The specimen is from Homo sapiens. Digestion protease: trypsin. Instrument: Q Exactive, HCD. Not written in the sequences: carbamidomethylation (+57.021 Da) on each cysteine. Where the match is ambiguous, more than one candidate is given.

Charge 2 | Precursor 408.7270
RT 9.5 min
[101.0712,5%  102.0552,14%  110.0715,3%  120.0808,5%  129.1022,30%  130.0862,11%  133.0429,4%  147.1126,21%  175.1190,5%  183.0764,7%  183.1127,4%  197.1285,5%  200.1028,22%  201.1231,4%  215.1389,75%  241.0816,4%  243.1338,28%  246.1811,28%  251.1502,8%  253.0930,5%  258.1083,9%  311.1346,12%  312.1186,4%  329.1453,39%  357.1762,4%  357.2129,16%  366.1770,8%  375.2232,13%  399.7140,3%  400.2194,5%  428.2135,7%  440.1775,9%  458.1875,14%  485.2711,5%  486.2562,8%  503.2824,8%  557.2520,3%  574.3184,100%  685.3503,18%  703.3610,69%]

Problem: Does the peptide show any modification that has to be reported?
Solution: Modifications to report: none.

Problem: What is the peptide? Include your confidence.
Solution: LEAQEVK (prob. 0.99)

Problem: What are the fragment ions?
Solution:
147.11 → y1
246.18 → y2
375.22 → y3
503.28 → y4
574.32 → y5
703.36 → y6
243.13 → b2
129.10 → y1-H2O
130.09 → y1-NH3
357.21 → y3-H2O
485.27 → y4-H2O
486.26 → y4-NH3
685.35 → y6-H2O
215.14 → a2
200.10 → int. AQ
258.11 → int. QE
311.13 → int. EAQ-H2O
329.15 → int. EAQ
357.18 → int. QEV
428.21 → int. AQEV
458.19 → int. EAQE
101.07 → Imm-Q
102.06 → Imm-E

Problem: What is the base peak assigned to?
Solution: m/z 574.3184 is identified as y5, representing the last 5 residues (AQEVK), charge 1+.

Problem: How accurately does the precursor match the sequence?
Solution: A theoretical m/z of 408.7267 puts the error at +0.7 ppm.

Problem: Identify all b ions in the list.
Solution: b2.

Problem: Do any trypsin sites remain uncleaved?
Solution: No missed sites.